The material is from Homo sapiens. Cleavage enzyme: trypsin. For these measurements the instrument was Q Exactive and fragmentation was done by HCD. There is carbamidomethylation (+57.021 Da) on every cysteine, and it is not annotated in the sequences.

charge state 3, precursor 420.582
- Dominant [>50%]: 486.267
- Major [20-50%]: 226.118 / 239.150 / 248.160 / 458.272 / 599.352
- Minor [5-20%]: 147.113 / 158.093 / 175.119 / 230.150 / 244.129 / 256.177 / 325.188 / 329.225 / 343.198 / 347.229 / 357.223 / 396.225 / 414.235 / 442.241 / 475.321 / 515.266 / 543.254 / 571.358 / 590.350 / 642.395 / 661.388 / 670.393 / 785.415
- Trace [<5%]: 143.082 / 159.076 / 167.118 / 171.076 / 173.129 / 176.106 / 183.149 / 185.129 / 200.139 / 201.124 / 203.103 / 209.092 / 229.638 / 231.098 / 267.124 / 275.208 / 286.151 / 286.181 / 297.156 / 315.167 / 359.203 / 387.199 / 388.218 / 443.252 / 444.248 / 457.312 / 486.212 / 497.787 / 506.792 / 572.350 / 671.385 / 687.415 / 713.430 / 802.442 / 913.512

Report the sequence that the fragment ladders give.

A neutral mass of 1258.724 Da follows from the precursor at m/z 420.582 with charge 3+.

y series read C-terminus first; origin at water plus a proton (19.018):
y1 147.113: +128.095 = K
y2 248.160: +101.047 = T
y3 347.229: +99.069 = V
y4 475.321: +128.092 = K
y5 590.350: +115.029 = D
y6 661.388: +71.038 = A
Subtracting the last y ion from MH+: 598.34 = an unassigned stretch

b ladder, starting at 1.007 for a proton, read from the N-terminus:
b2 256.177: +255.170 = maybe R + V; order not shown
b3 357.223: +101.046 = T
b4 486.267: +129.044 = E
b5 599.352: +113.085 = L/I
b6 670.393: +71.041 = A
b7 785.415: +115.022 = D
b8 913.512: +128.097 = K
From the last b ion up to MH+ less water: 328.21 = an unassigned stretch

From these steps alone: (255.170 Da)TELADKVTK. L is written for L/I.

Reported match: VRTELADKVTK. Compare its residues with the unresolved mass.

- VR: calculated 255.170, observed 255.170
Its calculated mass is 1258.725 Da, and the precursor gives 1258.724.

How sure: secure, 99%
Peak labels:
mz,ion
147.113,y1
173.129,int(VT-CO)
185.129,int(LA)
201.124,int(VT)
203.103,int(TE-CO)
230.150,y2-H2O
231.098,int(TE)
239.150,b2-NH3
244.129,int(DK)
248.160,y2
256.177,b2
315.167,int(ADK)
329.225,a3
343.198,int(DKV)
347.229,y3
357.223,b3
387.199,int(RTE)
414.235,int(ADKV)
443.252,y8-H2O 2+
444.248,int(DKVT)
457.312,y4-H2O
458.272,a4
475.321,y4
486.267,b4
497.787,b9-H2O 2+
506.792,b9 2+
571.358,a5
590.350,y5
599.352,b5
642.395,a6
661.388,y6
670.393,b6
785.415,b7
913.512,b8